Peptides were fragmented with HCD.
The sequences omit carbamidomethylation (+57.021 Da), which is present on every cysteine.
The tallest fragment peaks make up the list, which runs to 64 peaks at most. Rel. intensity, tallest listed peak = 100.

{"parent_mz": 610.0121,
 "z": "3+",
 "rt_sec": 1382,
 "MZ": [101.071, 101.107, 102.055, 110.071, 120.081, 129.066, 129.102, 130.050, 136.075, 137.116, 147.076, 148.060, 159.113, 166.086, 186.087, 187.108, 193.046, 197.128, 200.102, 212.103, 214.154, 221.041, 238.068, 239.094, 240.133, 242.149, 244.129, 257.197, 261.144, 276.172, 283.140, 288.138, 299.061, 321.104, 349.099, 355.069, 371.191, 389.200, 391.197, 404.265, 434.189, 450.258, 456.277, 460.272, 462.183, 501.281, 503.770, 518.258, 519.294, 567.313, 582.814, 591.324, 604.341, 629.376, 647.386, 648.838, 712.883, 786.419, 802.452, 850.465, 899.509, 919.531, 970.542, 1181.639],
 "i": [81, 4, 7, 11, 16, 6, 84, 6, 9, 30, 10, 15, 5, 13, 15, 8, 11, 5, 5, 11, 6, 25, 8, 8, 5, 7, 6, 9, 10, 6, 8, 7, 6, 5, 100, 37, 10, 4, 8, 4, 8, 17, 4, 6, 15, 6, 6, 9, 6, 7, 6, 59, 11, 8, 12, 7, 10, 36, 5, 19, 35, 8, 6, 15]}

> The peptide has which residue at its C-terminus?
Phenylalanine, symbol F.

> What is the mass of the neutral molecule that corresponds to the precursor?
1827.014 Da, obtained as 3 × (m/z − 1.00728).

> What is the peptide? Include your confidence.
KKFKDPNAPKRPPSAF
Match probability: 0.99
Close rivals: none found

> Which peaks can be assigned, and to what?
{"y1": 166.09, "y5": 518.26, "y7": 802.45, "y8": 899.51, "y8^2": 450.26, "y9": 970.54, "y11": 1181.64, "y11^2": 591.32, "y12^2": 648.84, "y13^2": 712.88, "y14^2": 786.42, "y15^2": 850.47, "y15^3": 567.31, "b2": 257.20, "b2^2": 129.10, "b3": 404.27, "b5": 647.39, "y11-17^2": 582.81, "b5-18": 629.38, "a1": 101.11, "p-17^3": 604.34, "internal NA": 186.09, "internal PN": 212.10, "internal KD": 244.13, "internal KF": 276.17, "internal PNA": 283.14, "internal FKD": 391.20, "internal KFKD": 519.29, "imm F": 120.08}